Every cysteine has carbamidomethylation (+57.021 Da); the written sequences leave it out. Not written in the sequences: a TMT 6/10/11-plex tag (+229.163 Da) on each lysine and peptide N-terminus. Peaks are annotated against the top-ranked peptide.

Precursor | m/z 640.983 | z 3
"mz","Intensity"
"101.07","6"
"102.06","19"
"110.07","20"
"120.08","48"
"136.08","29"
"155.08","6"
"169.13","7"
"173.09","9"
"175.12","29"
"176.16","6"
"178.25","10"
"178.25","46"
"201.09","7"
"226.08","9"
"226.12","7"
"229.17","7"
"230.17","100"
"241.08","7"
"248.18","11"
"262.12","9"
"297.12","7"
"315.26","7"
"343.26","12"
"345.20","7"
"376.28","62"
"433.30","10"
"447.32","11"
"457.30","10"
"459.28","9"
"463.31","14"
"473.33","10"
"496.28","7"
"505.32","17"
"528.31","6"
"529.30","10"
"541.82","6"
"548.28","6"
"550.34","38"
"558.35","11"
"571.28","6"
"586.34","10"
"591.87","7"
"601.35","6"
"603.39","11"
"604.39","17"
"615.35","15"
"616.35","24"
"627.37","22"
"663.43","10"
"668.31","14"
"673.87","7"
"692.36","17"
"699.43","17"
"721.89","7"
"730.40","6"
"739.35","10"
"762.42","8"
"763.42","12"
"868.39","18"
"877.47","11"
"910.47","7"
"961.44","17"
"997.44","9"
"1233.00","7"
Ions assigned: {"y1": 376.28, "y2": 463.31, "y3": 550.34, "y4": 663.43, "b3": 668.31, "b4": 739.35, "b5": 868.39, "b6": 997.44, "Imm-E": 102.06, "Imm-F": 120.08, "whole tag": 230.17}
ID: FMCAEECTISSK, 0.99
Monoisotopic mass: 1919.9197 Da; Intensity explained: 36%

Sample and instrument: The analysed material came from Desulfitobacterium hafniense DCB-2. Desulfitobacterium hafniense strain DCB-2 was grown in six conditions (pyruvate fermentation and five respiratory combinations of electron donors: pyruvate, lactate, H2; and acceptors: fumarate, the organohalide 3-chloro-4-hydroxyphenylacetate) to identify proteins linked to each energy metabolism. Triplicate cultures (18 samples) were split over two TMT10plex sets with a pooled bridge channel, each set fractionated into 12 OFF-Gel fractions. The sample: strain: DCB-2; material: cells; extract: OFF-Gel peptide fraction; fraction: 02. enzyme=trypsin. Spectra were recorded on Orbitrap Fusion Lumos using HCD fragmentation.